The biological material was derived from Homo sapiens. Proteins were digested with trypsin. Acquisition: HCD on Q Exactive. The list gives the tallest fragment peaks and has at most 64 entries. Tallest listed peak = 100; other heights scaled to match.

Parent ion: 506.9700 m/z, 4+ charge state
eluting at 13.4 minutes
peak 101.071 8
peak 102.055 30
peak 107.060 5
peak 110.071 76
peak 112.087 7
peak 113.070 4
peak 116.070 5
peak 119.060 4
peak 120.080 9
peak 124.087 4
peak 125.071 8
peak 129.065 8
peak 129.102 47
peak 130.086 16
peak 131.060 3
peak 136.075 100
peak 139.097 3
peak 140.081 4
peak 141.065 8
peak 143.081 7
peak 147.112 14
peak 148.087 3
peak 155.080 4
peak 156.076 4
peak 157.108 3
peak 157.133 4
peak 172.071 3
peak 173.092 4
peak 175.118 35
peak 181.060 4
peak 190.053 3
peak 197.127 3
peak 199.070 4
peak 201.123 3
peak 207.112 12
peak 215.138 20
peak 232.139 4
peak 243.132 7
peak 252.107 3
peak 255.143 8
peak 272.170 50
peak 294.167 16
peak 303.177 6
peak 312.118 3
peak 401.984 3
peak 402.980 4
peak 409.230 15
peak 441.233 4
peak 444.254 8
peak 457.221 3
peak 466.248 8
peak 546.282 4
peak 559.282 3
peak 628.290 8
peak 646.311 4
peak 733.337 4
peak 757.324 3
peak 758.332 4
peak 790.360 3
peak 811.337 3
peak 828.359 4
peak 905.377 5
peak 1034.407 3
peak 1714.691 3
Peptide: RHYNGEAYEDDEHHPR
Conf.: 0.99
Competing matches: none
Cleavages seen: 12 of 15 | Protein: DnaJ homolog subfamily A member 1 (DNAJA1, P31689) | Protein positions: 374-389 | Taxon: Homo sapiens | Neutral mass: 2023.851 Da
Ion assignments:
ion	m/z
immonium E	102.055
immonium H	110.071
immonium R-NH3	112.087
immonium Y	136.075
y1-H2O	157.108
internal NG	172.071
y1	175.118
y2-NH3	255.143
y2	272.170
b2	294.167
y3	409.230
b3	457.221
y4	546.282
b5	628.290
b6	757.324
y6	790.360
b7-NH3	811.337
b7	828.359
y7	905.377
y8	1034.407
y14-NH3	1714.691